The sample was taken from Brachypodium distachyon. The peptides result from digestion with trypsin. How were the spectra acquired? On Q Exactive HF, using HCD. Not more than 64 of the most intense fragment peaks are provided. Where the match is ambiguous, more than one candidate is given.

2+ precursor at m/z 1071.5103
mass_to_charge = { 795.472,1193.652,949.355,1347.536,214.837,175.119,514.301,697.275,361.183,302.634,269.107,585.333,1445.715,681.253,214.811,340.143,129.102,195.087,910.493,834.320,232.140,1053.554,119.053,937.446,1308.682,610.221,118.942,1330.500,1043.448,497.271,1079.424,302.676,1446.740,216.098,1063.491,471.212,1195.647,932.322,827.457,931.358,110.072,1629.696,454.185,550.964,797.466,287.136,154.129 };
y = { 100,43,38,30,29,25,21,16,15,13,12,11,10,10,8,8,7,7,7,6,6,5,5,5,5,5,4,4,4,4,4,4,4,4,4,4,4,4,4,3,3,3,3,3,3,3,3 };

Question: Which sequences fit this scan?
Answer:
1. MHANQDHDPSVDPIAPLER | very strong

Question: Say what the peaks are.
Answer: 175.12 -> y1 | 514.30 -> y4 | 585.33 -> y5 | 795.47 -> y7 | 910.49 -> y8 | 1193.65 -> y11 | 1308.68 -> y12 | 1445.72 -> y13 | 937.45 -> y17²⁺ | 269.11 -> b2 | 340.14 -> b3 | 454.19 -> b4 | 697.28 -> b6 | 834.32 -> b7 | 949.36 -> b8 | 1347.54 -> b12 | 287.14 -> y2-NH3 | 497.27 -> y4-NH3 | 931.36 -> b8-H2O | 932.32 -> b8-NH3 | 1330.50 -> b12-NH3 | 110.07 -> imm(H)

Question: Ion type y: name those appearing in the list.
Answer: y1, y4, y5, y7, y8, y11, y12, y13 and y17.